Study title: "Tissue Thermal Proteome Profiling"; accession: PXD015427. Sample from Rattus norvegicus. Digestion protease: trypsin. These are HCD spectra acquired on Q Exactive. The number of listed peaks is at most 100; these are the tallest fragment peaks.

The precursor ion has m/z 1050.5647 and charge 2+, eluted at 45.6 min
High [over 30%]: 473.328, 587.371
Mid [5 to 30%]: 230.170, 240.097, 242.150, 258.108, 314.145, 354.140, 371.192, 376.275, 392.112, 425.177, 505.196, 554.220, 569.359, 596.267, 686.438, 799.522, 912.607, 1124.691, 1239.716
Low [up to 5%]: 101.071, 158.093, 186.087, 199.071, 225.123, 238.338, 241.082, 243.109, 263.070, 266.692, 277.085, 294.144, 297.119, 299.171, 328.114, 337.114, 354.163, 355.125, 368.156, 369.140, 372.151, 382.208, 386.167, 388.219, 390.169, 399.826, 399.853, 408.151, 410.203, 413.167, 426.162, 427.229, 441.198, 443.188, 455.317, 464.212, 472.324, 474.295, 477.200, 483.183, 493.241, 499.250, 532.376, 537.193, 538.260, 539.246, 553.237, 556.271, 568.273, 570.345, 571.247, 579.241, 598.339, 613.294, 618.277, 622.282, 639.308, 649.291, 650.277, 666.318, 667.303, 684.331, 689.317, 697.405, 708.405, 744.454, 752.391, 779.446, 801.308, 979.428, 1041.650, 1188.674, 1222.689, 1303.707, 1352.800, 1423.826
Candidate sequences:
  LQEQNAIDM(+15.99)EIIVNPK(+229.16) | confident
Modified residues: oxidation on M9 and a TMT 6/10/11-plex tag on K16 | Matched intensity: 76% | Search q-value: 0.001 | Protein: UTP--glucose-1-phosphate uridylyltransferase (Ugp2, A0A9K3Y8H8) | Protein positions: 342-357 | Taxon: Rattus norvegicus | Residues whose order the peaks leave open: L1-Q2
Peak assignments: 101.071 imm(Q); 158.093 internal NA-CO; 186.087 internal NA; 225.123 b2-NH3; 230.170 whole tag; 240.097 internal QE-H2O; 242.150 b2; 243.109 internal QN; 258.108 internal QE; 263.070 internal DM(+15.99); 277.085 internal M(+15.99)E; 299.171 internal NAI; 314.145 internal QNA; 354.140 internal EQN-H2O; 354.163 b3-NH3; 368.156 internal QEQ-H2O; 371.192 b3; 372.151 internal EQN; 376.275 y1; 386.167 internal QEQ; 390.169 internal M(+15.99)EI; 392.112 internal DM(+15.99)E; 427.229 internal QNAI; 443.188 internal EQNA; 455.317 y2-H2O; 473.328 y2; 499.250 b4; 505.196 internal IDM(+15.99)E; 569.359 y3-H2O; 570.345 y3-NH3; 587.371 y3; 596.267 b5-NH3; 613.294 b5; 666.318 b6-H2O; 667.303 b6-NH3; 684.331 b6; 686.438 y4; 799.522 y5; 912.607 y6; 1041.650 y7; 1124.691 y8-CH4SO; 1188.674 y8; 1239.716 y9-CH4SO; 1303.707 y9; 1352.800 y10-CH4SO; 1423.826 y11-CH4SO